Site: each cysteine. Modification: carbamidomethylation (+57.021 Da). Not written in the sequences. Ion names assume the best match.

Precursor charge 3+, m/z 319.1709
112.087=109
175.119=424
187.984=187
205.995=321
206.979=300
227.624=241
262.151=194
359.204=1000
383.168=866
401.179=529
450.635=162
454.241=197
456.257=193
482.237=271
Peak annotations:
Imm-R-NH3 112.087
y1+ 175.119
y2+ 262.151
y3+ 359.204
b3-H2O+ 383.168
b3+ 401.179
y4+ 456.257
b4-H2O+ 482.237
What it could be:
1) EDRVPPSR 99%
Mods: none
Formula: C39H66N14O14
Precursor mass error: +2.7 ppm
Matched intensity: 72%
Backbone bonds with an ion: 5 of 7
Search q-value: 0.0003
Protein match: Fibronectin (FN1, Q28377)
Position in protein: 1494-1501
Measured neutral mass: 954.491 Da
Residues the ladder does not order: E1-R3

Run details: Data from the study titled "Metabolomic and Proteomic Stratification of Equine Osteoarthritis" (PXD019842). Sampled organism(s): Equus caballus. Conditions of this sample: material: synovial fluid; extract: ProteoMiner depleted. Digestion of the proteins employed trypsin. Which instrument? Q Exactive.